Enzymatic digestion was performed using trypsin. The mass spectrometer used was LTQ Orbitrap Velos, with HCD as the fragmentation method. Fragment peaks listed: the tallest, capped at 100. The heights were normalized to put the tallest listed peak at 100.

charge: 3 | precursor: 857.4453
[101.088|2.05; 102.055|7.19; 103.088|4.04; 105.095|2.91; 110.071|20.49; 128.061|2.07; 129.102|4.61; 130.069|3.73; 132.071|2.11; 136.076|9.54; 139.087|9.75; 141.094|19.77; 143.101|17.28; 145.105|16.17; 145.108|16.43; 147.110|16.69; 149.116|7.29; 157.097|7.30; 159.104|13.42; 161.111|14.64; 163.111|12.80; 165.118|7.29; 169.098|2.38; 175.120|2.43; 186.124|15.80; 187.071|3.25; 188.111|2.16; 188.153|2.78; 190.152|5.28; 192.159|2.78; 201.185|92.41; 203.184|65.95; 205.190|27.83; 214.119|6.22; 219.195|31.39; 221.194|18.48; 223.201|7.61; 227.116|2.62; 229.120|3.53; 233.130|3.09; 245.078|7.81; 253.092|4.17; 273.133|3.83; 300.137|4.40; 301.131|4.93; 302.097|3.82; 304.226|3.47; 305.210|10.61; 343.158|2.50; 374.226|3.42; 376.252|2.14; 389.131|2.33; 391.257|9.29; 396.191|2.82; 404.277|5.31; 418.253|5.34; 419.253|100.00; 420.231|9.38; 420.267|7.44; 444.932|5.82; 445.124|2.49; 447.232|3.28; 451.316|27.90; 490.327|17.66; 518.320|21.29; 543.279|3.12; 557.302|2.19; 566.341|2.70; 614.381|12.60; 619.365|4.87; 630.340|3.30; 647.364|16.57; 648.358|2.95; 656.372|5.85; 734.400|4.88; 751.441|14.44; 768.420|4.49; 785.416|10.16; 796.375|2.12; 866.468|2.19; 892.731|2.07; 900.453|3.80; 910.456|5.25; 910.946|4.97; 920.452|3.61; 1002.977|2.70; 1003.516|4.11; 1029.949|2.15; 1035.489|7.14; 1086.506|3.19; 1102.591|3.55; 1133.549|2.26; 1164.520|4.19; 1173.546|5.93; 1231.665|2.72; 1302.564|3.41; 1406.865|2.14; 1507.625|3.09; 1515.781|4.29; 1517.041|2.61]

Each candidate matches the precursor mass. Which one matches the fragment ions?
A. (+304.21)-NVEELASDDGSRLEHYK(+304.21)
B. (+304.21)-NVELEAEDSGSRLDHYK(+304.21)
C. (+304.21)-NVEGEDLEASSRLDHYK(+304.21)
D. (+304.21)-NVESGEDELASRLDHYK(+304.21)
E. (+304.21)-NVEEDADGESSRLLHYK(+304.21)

Answer: D, (+304.21)-NVESGEDELASRLDHYK(+304.21).

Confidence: near certain, 99%
Assigned peaks: y1 451.316; y2 614.381; y3 751.441; y4 866.468; y10^2 768.420; b1 419.253; b2 518.320; b3 647.364; b4 734.400; b6 920.452; b7 1035.489; b8 1164.520; b12^2 796.375; b14^2 910.456; b3-17 630.340; a1 391.257; a2 490.327; a3 619.365; internal GED 302.097; internal SGED 389.131; E immonium 102.055; H immonium 110.071; Y immonium 136.076; cleaved tag 305.210; b3+i 648.358; b14^2+i 910.946